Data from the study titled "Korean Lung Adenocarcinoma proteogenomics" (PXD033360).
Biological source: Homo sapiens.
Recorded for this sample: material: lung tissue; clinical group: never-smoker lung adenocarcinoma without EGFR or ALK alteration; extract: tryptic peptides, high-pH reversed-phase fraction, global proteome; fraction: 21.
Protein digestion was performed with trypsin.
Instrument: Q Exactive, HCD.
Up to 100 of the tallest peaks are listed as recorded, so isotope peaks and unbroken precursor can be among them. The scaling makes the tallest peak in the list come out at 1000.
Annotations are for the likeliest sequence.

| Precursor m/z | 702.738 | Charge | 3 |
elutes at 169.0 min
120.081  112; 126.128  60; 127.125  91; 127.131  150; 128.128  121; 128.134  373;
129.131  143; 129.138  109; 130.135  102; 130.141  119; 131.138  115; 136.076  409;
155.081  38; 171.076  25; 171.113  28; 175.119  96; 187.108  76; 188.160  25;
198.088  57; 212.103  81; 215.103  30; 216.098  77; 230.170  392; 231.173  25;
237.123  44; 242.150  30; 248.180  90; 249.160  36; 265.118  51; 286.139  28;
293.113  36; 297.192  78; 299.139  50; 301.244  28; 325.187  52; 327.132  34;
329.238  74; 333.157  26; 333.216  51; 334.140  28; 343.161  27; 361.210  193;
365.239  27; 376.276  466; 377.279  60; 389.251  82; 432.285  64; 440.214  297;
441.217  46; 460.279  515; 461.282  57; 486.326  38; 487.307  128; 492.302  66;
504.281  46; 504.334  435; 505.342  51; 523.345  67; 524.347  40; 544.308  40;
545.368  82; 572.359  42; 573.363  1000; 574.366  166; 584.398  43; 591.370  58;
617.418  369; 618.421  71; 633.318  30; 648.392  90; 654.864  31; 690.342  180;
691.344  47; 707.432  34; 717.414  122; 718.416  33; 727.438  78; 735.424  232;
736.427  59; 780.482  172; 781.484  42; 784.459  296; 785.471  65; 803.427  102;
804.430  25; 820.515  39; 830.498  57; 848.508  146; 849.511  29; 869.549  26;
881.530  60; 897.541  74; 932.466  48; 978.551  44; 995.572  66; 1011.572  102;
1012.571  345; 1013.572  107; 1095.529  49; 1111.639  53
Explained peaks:
| m/z | ion |
|---|---|
| 573.36 | b(3) |
| 460.28 | b(2) |
| 376.28 | y(1) |
| 504.33 | y(2) |
| 136.08 | imm. Y |
| 230.17 | whole tag |
| 128.13 | reporter ion |
| 617.42 | y(3) |
| 1012.57 | b(8) |
| 440.21 | internal-PGGID |
| 784.46 | b(6) |
| 361.21 | b(1) |
| 780.48 | y(4) |
| 574.37 | b(3)+i |
| 127.13 | reporter ion |
| 129.13 | reporter ion |
| 487.31 | y(2)-NH3 |
| 128.13 | reporter ion |
| 130.14 | reporter ion |
| 131.14 | reporter ion |
| 129.14 | reporter ion |
| 1013.57 | b(8)+i |
| 130.14 | reporter ion |
| 127.13 | reporter ion |
| 545.37 | a(3) |
| 212.10 | internal-PGG |
| 727.44 | b(5) |
| 216.10 | internal-NT |
| 187.11 | internal-DV-CO |
| 897.54 | b(7) |
| 618.42 | y(3)+i |
| 995.57 | y(6) |
| 432.29 | a(2) |
| 377.28 | y(1)+i |
| 881.53 | y(5) |
| 126.13 | reporter ion |
| 198.09 | internal-NT-H2O |
| 461.28 | b(2)+i |
| 1111.64 | b(9) |
| 325.19 | internal-IPGG |
| 333.22 | a(1) |
| 265.12 | internal-TY |
| 505.34 | y(2)+i |
| 441.22 | internal-PGGID+i |
| 978.55 | y(6)-NH3 |
| 237.12 | internal-TY-CO |
| 781.48 | y(4)+i |
| 486.33 | y(2)-H2O |
| 155.08 | internal-PG |
| 215.10 | internal-DV |
| 242.15 | internal-LQ |
| 286.14 | internal-GID |
| 171.11 | internal-GI |
| 343.16 | internal-GGID |
| 869.55 | a(7) |
| 231.17 | whole tag+i |
Best match: [TMT6plex]-MVIPGGIDVNTYLQK[TMT6plex]
Reliability: 99%
Mods: a TMT 6/10/11-plex tag on the N-terminus and a TMT 6/10/11-plex tag on K15
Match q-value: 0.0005
Protein match: Dihydropyrimidinase-related protein 1 (CRMP1, Q14194)
Residues: 64-78
Measured neutral mass: 2105.192 Da